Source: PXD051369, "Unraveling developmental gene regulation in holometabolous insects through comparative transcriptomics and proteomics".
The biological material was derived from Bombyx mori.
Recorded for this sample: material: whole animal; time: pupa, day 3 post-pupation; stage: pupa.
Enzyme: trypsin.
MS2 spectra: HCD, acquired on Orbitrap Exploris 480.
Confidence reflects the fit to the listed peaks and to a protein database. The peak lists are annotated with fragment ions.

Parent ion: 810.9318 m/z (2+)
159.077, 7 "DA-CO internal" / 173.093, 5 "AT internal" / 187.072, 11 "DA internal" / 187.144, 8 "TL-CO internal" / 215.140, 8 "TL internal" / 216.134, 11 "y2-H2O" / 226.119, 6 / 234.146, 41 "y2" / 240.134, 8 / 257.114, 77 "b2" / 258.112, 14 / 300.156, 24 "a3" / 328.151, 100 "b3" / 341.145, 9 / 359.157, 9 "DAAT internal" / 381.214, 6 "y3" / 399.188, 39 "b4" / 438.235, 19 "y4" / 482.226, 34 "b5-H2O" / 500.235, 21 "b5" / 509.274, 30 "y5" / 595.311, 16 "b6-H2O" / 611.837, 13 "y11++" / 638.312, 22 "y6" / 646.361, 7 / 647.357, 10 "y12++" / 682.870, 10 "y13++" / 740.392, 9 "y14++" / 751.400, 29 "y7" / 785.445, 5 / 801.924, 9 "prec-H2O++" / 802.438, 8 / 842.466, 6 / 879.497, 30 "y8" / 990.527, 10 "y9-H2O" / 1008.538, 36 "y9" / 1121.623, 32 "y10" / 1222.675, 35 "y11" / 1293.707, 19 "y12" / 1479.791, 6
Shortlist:
1. [Acetyl]-VDAATLEKLEAGFSK (secure, 99%)
Calculated mass: 1619.8407 Da
Bond coverage: 13 of 14
Measured neutral mass: 1619.849 Da